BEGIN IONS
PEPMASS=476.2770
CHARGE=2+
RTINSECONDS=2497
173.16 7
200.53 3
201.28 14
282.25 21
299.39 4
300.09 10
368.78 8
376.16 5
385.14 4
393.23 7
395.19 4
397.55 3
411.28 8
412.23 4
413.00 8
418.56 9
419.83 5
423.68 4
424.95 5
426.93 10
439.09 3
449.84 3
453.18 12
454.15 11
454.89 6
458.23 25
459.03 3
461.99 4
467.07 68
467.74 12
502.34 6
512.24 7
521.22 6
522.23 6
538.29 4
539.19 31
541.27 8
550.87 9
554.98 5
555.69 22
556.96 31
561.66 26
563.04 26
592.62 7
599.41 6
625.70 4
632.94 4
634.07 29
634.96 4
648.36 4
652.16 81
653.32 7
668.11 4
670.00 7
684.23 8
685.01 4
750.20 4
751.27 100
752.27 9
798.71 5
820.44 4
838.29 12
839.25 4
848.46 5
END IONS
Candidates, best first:
- LSVLQEEK(+6.02), probability 95%
- ISVLQEEK(+6.02), probability 5%
The sequence fits with Ile and with Leu.
PTMs: a heavy SILAC label on K8 | Error: +1.5 ppm | Neutral mass: 950.539 Da
Ion assignments (top candidate): 751.27 = y6+, 652.16 = y5+, 467.07 = prec-H2O++, 539.19 = y4+, 282.25 = y2+ or b3-H2O+, 201.28 = b2+, 838.29 = y7+, 300.09 = b3+, 752.27 = y6+ iso1, 541.27 = b5+, 173.16 = a2+, 521.22 = y4-H2O+, 839.25 = y7+ iso1, 395.19 = b4-H2O+, 820.44 = y7-H2O+

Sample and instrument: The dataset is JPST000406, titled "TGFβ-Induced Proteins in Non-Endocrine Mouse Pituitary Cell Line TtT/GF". Derived from Mus musculus. Proteolysis: trypsin. Tandem mass spectra were obtained on LTQ Orbitrap. Expect fragment mass errors of up to 0.5 m/z.